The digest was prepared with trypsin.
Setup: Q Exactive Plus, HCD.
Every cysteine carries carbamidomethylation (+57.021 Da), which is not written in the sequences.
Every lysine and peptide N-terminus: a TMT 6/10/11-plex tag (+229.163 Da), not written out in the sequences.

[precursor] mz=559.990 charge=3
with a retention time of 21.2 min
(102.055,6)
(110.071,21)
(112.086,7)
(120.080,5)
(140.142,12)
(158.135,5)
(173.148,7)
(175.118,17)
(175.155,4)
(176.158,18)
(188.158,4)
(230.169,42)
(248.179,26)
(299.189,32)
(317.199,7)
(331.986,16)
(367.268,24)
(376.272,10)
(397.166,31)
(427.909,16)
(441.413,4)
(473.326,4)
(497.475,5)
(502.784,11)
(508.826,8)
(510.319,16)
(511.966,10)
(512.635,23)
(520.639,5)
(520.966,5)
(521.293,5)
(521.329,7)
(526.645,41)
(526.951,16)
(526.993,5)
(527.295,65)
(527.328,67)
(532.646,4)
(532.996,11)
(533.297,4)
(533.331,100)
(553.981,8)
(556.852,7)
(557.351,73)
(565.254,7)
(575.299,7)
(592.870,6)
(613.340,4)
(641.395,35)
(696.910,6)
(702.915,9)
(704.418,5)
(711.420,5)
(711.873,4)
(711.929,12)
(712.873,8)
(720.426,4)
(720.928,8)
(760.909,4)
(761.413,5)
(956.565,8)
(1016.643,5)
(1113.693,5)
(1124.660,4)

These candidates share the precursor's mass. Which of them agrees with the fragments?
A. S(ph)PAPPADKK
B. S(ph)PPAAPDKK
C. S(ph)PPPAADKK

A fits best.

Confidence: 99%
Labelled peaks: y1 at 376.272, y2++ at 367.268, y5 at 1016.643, y5++ at 508.826, y6 at 1113.693, y6++ at 557.351, y7++ at 592.870, y8++ at 641.395, b1 at 397.166, b3 at 565.254, precursor-H3PO4+++ at 527.328, precursor-H2O+++ at 553.981, cleaved tag at 230.169